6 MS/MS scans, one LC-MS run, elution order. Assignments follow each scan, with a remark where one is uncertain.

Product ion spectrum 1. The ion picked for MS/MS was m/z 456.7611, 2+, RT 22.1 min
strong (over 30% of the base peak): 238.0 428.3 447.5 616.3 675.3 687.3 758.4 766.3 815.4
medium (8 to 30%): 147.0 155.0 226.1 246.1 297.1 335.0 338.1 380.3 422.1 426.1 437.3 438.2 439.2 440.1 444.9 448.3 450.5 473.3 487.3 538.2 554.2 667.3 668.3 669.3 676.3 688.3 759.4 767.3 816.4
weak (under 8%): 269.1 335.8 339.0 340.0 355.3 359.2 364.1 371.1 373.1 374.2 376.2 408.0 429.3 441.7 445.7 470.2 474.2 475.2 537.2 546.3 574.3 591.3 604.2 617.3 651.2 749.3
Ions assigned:
| m/z | ion |
|---|---|
| 147.0 | y1 +K |
| 246.1 | y2 +V |
| 359.2 | y3 +L |
| 487.3 | y4 +Q |
| 616.3 | y5 +E |
| 687.3 | y6 +A |
| 758.4 | y7 +A |
| 815.4 | y8 +G |
| 155.0 | b2 +PG |
| 226.1 | b3 +A |
| 297.1 | b4 +A |
| 426.1 | b5 +E |
| 554.2 | b6 +Q |
| 667.3 | b7 +L |
| 766.3 | b8 +V |
| 470.2 | y4-NH3 |
| 537.2 | b6-NH3 |
| 749.3 | b8-NH3 |
| 269.1 | a4 |
| 447.5 | parent-H2O++ |
| 617.3 | y5 13C |
| 668.3 | b7 13C |
| 688.3 | y6 13C |
| 759.4 | y7 13C |
| 767.3 | b8 13C |
| 816.4 | y8 13C |
Candidate sequences:
* PGAAEQLVK	very high, 99%
Error: +0.0 ppm | Intensity explained: 55% | Bond coverage: 8 of 8 | Measured neutral mass: 911.508 Da

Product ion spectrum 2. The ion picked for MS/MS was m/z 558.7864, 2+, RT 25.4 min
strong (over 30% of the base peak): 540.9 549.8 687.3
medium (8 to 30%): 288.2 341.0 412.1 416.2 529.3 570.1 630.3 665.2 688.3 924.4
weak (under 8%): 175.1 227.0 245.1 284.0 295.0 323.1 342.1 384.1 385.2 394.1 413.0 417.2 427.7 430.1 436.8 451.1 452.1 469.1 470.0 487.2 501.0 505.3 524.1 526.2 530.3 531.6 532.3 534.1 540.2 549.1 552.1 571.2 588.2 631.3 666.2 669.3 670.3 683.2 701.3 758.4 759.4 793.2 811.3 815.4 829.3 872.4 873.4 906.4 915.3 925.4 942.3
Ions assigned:
| m/z | ion |
|---|---|
| 175.1 | y1 +R |
| 288.2 | y2 +I |
| 416.2 | y3 +Q |
| 529.3 | y4 +L |
| 630.3 | y5 +T |
| 687.3 | y6 +G |
| 758.4 | y7 +A |
| 815.4 | y8 +G |
| 872.4 | y9 +G |
| 436.8 | y9++ |
| 430.1 | b5 |
| 588.2 | b7 +GT |
| 701.3 | b8 +L |
| 829.3 | b9 +Q |
| 942.3 | b10 +I |
| 669.3 | y6-H2O |
| 227.0 | b2-H2O |
| 284.0 | b3-H2O |
| 341.0 | b4-H2O |
| 412.1 | b5-H2O |
| 469.1 | b6-H2O |
| 570.1 | b7-H2O |
| 683.2 | b8-H2O |
| 811.3 | b9-H2O |
| 924.4 | b10-H2O |
| 549.8 | parent-H2O++ |
| 417.2 | y3 13C |
| 530.3 | y4 13C |
| 631.3 | y5 13C |
| 688.3 | y6 13C |
| 759.4 | y7 13C |
| 873.4 | y9 13C |
Candidate sequences:
* EN[Deamidated]GGAGTLQIR	very high, 98%
Error: +1.0 ppm | Intensity explained: 63% | Bond coverage: 9 of 10 | Measured neutral mass: 1115.558 Da

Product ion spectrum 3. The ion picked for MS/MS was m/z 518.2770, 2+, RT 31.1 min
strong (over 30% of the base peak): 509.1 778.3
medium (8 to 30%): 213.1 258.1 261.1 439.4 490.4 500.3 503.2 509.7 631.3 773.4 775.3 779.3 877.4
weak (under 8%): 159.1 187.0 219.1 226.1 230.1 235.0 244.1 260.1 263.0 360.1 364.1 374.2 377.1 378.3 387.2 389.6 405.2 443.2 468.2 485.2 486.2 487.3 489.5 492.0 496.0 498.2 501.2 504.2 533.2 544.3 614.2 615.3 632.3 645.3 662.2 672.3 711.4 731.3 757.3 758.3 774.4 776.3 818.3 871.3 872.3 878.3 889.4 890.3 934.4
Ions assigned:
| m/z | ion |
|---|---|
| 261.1 | y2 +NK |
| 374.2 | y3 +L |
| 503.2 | y4 +E |
| 631.3 | y5 +Q |
| 778.3 | y6 +F |
| 389.6 | y6++ |
| 877.4 | y7 +V |
| 439.4 | y7++ |
| 159.1 | b2 +GT |
| 258.1 | b3 +V |
| 405.2 | b4 +F |
| 533.2 | b5 +Q |
| 662.2 | b6 +E |
| 775.3 | b7 +L |
| 889.4 | b8 +N |
| 485.2 | y4-H2O |
| 486.2 | y4-NH3 |
| 614.2 | y5-NH3 |
| 387.2 | b4-H2O |
| 645.3 | b6-NH3 |
| 757.3 | b7-H2O |
| 871.3 | b8-H2O |
| 872.3 | b8-NH3 |
| 230.1 | a3 |
| 377.1 | a4 |
| 509.1 | parent-H2O++ |
| 504.2 | y4 13C |
| 632.3 | y5 13C |
| 776.3 | b7 13C |
| 779.3 | y6 13C |
| 878.3 | y7 13C |
Candidate sequences:
* GTVFQELNK	very high, 99%
Error: -0.2 ppm | Intensity explained: 70% | Bond coverage: 7 of 8 | Measured neutral mass: 1034.539 Da

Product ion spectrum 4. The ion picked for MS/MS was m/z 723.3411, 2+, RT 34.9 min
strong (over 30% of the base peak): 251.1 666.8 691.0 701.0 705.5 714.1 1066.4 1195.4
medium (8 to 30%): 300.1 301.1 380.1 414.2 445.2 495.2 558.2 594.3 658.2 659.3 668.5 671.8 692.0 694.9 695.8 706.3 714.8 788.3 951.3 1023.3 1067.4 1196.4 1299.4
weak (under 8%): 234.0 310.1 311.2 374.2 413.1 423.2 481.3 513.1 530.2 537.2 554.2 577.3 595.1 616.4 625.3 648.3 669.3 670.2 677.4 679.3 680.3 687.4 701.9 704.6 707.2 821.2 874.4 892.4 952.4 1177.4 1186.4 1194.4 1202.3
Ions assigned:
| m/z | ion |
|---|---|
| 423.2 | y3 +YLK |
| 554.2 | y4 +M |
| 625.3 | y5 +A |
| 788.3 | y6 +Y |
| 951.3 | y7 +Y |
| 1066.4 | y8 +N[Deamidated] |
| 1195.4 | y9 +E |
| 666.8 | y10++ +H |
| 251.1 | b2 +LH |
| 380.1 | b3 +E |
| 495.2 | b4 +N[Deamidated] |
| 658.2 | b5 +Y |
| 821.2 | b6 +Y |
| 892.4 | b7 +A |
| 1023.3 | b8 +M |
| 1186.4 | b9 +Y |
| 1299.4 | b10 +L |
| 537.2 | y4-NH3 |
| 1177.4 | y9-H2O |
| 874.4 | b7-H2O |
| 714.1 | parent-H2O++ |
| 952.4 | y7 13C |
| 1067.4 | y8 13C |
| 1196.4 | y9 13C |
Candidate sequences:
* LHEN[Deamidated]YYAMYLK	very high, 99%
Error: -1.4 ppm | Intensity explained: 51% | Bond coverage: 10 of 10 | Measured neutral mass: 1444.668 Da

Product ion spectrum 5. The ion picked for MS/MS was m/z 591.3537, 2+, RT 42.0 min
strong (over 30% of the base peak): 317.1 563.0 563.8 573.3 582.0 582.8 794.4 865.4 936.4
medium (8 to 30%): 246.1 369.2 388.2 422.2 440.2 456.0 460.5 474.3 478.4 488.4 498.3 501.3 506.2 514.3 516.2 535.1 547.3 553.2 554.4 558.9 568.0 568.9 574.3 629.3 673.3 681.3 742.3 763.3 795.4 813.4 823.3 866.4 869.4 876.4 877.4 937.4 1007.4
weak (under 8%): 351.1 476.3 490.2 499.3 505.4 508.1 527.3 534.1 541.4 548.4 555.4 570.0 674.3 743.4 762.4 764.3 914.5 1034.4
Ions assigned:
| m/z | ion |
|---|---|
| 246.1 | y2 +AR |
| 317.1 | y3 +A |
| 388.2 | y4 +A |
| 501.3 | y5 +L |
| 629.3 | y6 +Q |
| 742.3 | y7 +L |
| 813.4 | y8 +A |
| 914.5 | y9 +T |
| 514.3 | y10++ +L |
| 369.2 | b4 |
| 440.2 | b5 +A |
| 553.2 | b6 +L |
| 681.3 | b7 +Q |
| 794.4 | b8 +L |
| 865.4 | b9 +A |
| 936.4 | b10 +A |
| 1007.4 | b11 +A |
| 505.4 | y10-H2O++ |
| 351.1 | b4-H2O |
| 422.2 | b5-H2O |
| 582.0 | parent-H2O++ |
| 743.4 | y7 13C |
| 795.4 | b8 13C |
| 866.4 | b9 13C |
| 937.4 | b10 13C |
Candidate sequences:
* [Delta:H(2)C(2)]-AGLTALQLAAAR	high, 85%
* something else	very low, 15%
Error: +0.0 ppm | Intensity explained: 52% | Bond coverage: 10 of 11 | Measured neutral mass: 1180.693 Da

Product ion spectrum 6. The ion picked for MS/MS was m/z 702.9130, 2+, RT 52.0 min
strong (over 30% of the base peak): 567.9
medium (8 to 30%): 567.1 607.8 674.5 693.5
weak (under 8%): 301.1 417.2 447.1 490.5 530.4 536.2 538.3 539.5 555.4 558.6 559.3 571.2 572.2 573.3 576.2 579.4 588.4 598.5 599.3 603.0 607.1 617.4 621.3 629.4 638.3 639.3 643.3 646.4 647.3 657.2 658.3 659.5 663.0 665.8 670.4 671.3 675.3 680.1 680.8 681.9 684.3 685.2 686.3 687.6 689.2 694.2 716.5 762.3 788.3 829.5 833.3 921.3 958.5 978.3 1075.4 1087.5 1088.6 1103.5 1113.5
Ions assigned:
| m/z | ion |
|---|---|
| 617.4 | y5 |
| 1087.5 | y9 |
| 788.3 | b6 |
| 301.1 | b2-NH3 |
| 559.3 | b4-NH3 |
| 693.5 | parent-H2O++ |
| 1088.6 | y9 13C |
Candidate sequences:
* [Delta:H(2)C(2)]-YKEELVPFLLK	very low, 35%
* something else	moderate, 65%
Measured neutral mass: 1403.811 Da

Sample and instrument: MS2 spectra: CID, acquired on Orbitrap Fusion ETD. MS2 resolution: low (0.5 m/z tolerance). No biological sample was used; the peptides were synthesised.